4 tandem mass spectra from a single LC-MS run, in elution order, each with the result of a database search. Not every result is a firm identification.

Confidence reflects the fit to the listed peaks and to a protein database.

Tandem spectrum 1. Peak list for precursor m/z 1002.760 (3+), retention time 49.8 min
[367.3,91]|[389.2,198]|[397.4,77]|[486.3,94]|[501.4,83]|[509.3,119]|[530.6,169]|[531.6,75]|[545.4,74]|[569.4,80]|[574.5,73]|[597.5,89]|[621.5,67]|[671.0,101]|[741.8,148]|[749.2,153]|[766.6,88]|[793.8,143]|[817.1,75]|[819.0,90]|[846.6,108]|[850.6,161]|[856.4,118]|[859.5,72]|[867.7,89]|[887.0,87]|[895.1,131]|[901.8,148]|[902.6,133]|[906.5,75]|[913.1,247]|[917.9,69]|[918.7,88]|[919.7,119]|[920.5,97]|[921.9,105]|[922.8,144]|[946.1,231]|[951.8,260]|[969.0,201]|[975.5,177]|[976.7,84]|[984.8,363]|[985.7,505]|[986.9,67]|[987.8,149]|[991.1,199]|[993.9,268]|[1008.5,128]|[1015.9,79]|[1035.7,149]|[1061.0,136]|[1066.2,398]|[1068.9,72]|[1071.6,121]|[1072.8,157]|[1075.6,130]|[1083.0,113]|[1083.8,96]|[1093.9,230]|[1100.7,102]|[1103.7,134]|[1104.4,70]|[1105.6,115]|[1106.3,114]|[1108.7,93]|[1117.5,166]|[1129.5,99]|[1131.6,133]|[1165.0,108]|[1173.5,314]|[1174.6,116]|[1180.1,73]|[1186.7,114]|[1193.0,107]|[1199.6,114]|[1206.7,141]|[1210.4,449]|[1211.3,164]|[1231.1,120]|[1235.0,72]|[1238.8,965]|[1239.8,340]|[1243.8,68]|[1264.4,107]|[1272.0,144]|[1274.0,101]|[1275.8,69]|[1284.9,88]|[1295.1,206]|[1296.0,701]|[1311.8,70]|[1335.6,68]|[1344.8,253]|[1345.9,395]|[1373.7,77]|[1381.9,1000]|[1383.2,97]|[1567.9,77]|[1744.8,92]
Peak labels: 846.6 y7, 975.5 y8 +E, 1104.4 y9 +E, 1068.9 y17^2, 1210.4 y20^2 +PAD, 1238.8 y21^2 +G, 1295.1 y22^2 +L, 1344.8 y23^2 +V, 887.0 b16^2, 1015.9 b18^2 +EE, 1274.0 b22^2, 1381.9 b24^2 +TD, 859.5 y14-18^2, 1335.6 y23-18^2, 569.4 b6-18, 1008.5 b10-18, 1071.6 b19-18^2, 389.2 a4
Possible sequences:
1. GPYVLGPADREDEEEDEEEEEQTDPK at M+1 | long shot, 30%
2. GPYVLGPADREDEEEDEEEEEQ(+0.98)TDPK | long shot, 5%
3. anything else | likely, 65%

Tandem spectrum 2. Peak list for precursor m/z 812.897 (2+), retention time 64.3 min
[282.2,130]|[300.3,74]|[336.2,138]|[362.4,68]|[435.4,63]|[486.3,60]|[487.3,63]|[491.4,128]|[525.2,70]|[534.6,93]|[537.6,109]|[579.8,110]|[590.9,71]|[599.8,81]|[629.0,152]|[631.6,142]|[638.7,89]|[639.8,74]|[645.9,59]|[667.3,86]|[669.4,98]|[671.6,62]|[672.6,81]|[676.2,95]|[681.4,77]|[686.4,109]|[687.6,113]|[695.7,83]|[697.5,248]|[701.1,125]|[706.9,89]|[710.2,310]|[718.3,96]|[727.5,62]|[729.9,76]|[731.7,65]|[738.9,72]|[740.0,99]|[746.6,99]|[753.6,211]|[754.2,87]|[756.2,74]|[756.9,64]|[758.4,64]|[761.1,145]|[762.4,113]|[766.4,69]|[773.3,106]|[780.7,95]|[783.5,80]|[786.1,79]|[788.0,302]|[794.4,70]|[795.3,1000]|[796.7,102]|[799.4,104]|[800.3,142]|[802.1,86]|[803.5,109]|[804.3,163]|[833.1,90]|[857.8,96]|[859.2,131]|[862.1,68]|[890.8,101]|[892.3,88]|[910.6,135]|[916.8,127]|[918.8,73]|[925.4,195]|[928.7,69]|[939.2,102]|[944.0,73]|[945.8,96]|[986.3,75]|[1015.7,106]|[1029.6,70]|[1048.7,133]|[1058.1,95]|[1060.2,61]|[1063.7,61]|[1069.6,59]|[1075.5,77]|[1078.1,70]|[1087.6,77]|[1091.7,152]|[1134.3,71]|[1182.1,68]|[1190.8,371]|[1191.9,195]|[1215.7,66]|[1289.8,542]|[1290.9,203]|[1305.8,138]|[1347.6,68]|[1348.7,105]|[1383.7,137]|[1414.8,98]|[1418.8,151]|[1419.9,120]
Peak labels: 336.2 y3 +EST, 435.4 y4 +V, 697.5 y6 +YV, 1383.7 y13, 799.4 b8, 928.7 b9 +E, 1091.7 b10 +Y, 1190.8 b11 +V, 1289.8 b12 +V, 1418.8 b13 +E, 710.2 b13^2, 910.6 b9-18, 1191.9 b11 M+1, 1290.9 b12 M+1, 1419.9 b13 M+1
Possible sequences:
1. IKWGDAGAEYVVEST | near certain, 99%
Mods: none
Theoretical neutral mass: 1623.7781 Da
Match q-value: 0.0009
Peptide ends: one end was not made by the enzyme

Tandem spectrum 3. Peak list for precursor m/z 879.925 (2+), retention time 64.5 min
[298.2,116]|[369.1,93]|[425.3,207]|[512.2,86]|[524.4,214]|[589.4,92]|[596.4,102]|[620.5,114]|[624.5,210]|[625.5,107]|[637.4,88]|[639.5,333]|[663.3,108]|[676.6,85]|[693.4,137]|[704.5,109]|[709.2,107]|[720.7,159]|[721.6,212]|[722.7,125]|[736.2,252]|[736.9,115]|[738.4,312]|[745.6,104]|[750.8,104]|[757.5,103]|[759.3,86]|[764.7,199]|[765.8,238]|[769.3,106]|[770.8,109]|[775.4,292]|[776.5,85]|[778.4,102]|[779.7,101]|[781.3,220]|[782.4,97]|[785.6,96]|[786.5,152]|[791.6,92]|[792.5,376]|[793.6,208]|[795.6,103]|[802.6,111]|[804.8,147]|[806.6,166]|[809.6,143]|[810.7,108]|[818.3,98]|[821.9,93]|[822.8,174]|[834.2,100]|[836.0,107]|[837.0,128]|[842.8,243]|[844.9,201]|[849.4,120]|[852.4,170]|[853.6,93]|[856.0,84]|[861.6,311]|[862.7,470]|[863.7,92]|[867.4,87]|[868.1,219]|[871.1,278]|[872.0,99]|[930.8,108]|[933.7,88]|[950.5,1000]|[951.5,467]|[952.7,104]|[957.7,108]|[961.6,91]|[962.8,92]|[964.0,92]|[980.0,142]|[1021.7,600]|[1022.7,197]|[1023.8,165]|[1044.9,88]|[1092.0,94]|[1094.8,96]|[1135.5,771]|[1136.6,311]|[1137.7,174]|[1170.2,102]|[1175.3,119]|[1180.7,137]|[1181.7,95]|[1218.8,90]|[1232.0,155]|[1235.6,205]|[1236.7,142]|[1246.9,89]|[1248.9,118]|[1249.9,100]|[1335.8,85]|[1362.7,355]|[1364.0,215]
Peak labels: 425.3 y4, 524.4 y5 +V, 639.5 y6 +D, 950.5 y9 +PDV, 1021.7 y10 +A, 1135.5 y11 +N, 1248.9 y12 +L, 1362.7 y13 +N, 298.2 b3 +APE, 624.5 b6 +VNL, 809.6 b8 +NA, 1235.6 b12, 721.6 b7-17, 791.6 b8-18, 792.5 b8-17, 596.4 a6, 738.4 y7 or b7, 871.1 parent-18^2, 625.5 b6 M+1, 722.7 b7-17 M+1, 793.6 b8-17 M+1, 951.5 y9 M+1, 1022.7 y10 M+1, 1136.6 y11 M+1, 1236.7 b12 M+1, 1249.9 y12 M+1
Possible sequences:
1. APEVNLNAPDVDVHGPD | very likely, 90%
Mods: none
Theoretical neutral mass: 1757.8220 Da
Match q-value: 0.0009
Peptide ends: one end was not made by the enzyme

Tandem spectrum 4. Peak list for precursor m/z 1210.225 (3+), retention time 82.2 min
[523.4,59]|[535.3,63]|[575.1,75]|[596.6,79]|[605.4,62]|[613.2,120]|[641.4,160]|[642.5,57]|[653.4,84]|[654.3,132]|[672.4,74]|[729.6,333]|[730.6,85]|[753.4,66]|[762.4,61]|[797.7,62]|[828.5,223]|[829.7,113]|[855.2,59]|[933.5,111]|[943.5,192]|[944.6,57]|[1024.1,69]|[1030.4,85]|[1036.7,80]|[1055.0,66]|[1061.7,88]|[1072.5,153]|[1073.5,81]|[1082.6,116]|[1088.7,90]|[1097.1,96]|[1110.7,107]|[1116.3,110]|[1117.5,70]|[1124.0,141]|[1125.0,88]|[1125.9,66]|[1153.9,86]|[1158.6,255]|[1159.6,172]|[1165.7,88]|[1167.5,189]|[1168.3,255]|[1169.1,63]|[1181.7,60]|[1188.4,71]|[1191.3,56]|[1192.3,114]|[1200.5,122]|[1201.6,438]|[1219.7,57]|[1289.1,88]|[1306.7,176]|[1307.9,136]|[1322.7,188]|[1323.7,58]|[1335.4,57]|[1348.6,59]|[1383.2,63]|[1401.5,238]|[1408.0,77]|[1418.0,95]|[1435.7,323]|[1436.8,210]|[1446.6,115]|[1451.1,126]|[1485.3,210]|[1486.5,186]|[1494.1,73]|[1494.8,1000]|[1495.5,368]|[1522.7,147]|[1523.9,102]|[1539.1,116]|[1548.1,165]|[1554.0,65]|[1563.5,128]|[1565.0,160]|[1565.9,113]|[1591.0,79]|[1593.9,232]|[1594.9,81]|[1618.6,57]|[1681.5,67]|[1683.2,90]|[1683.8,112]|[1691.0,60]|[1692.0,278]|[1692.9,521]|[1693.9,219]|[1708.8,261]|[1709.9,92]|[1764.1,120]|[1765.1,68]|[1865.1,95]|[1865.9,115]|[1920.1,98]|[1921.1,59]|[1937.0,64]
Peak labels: 535.3 y5, 672.4 y6 +H, 729.6 y7 +G, 828.5 y8 +V, 943.5 y9 +D, 1072.5 y10 +E, 1219.7 y11 +F, 1306.7 y12 +S, 1435.7 y13 +E, 1522.7 y14 +S, 1593.9 y15 +A, 797.7 y15^2, 1708.8 y16 +D, 855.2 y16^2, 1153.9 y22^2, 641.4 b5, 1110.7 b10, 605.4 b11^2 +V, 1322.7 b12 +L, 1565.0 b14 +LE, 1692.9 b15 +Q, 1764.1 b16 +A, 1920.1 b18 +GV, 1591.0 b30^2, 1692.0 b32^2 +SD, 1485.3 y29-18^2, 1554.0 y30-18^2, 1082.6 a10, 1181.7 a11, 1097.1 y21^2 or b21^2, 1201.6 y11-18 or y23-17^2, 642.5 b5 M+1, 730.6 y7 M+1, 944.6 y9 M+1, 1073.5 y10 M+1, 1307.9 y12 M+1, 1323.7 b12 M+1, 1436.8 y13 M+1, 1523.9 y14 M+1, 1565.9 b14 M+1, 1594.9 y15 M+1, 1693.9 b15 M+1, 1709.9 y16 M+1, 1765.1 b16 M+1, 1921.1 b18 M+1
Possible sequences:
1. FLNEHPGGEEVLLEQAGVDASESFEDVGHSSDAR at M+1 | likely, 80%
2. anything else | long shot, 20%

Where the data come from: Sampled organism(s): Homo sapiens. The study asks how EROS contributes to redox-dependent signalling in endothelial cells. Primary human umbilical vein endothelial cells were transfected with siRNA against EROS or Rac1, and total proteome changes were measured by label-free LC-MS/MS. Total protein extraction, reduction with DTT, alkylation with IAA, trypsin digestion; nano LC-MS/MS on an LTQ Orbitrap Elite. Recorded for this sample: strain: HUVEC; material: cells. Enzyme: trypsin. Data were collected with CID fragmentation on LTQ Orbitrap Elite. Expect fragment mass errors of up to 0.5 m/z.